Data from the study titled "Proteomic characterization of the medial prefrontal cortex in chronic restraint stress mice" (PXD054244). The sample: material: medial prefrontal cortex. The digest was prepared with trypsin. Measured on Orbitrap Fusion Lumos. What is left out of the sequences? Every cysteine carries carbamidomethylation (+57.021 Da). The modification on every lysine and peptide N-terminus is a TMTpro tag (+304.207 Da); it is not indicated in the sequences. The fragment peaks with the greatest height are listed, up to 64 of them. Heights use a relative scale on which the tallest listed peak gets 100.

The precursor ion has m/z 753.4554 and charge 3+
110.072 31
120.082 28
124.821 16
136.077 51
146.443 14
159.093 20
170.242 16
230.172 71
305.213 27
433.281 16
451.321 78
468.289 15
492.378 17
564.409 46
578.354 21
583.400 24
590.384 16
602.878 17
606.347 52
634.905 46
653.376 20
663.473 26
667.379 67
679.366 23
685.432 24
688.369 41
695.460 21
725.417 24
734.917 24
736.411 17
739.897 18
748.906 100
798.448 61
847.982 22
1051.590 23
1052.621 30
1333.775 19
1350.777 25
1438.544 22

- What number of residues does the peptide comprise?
  Peptide length = 13 residues.

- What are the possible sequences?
  QLRPLYEEYVVLK
ID confidence: confident, 99%

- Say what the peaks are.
  136.08 -> immonium Y, 433.28 -> b1, 451.32 -> y1, 564.41 -> y2, 663.47 -> y3, 667.38 -> b8++, 685.43 -> b3-NH3, 739.90 -> b9-H2O++, 748.91 -> b9++, 798.45 -> b10++, 847.98 -> b11++, 1333.78 -> b8

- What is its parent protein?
  Angiotensin-converting enzyme 2 (Ace2, Q8R0I0), residues 175 to 187.